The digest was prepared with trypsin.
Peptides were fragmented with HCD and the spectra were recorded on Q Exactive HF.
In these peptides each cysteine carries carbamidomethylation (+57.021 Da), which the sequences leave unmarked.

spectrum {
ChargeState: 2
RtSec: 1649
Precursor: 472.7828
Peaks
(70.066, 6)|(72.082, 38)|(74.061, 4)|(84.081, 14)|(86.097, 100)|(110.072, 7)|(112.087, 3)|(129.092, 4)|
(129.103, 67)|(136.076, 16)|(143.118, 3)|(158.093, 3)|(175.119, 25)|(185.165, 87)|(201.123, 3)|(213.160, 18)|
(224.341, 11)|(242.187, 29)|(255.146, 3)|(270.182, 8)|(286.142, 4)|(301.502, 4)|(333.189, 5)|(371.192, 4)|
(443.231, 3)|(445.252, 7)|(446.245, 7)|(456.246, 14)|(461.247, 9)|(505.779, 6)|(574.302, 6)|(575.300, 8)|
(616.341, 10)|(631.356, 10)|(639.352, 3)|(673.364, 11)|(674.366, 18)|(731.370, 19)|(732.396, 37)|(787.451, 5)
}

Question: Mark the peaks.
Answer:
72.082,immonium V
74.061,immonium T
86.097,immonium L/I
112.087,immonium R-NH3
158.093,y1-NH3+
175.119,y1+
185.165,a2+
201.123,int VT
213.160,b2+
333.189,y3+
461.247,y4+
631.356,y6+
732.396,y7+

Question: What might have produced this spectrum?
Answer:
- LVTGLQSAR: 98%

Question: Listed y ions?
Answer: y1, y3, y4, y6 and y7.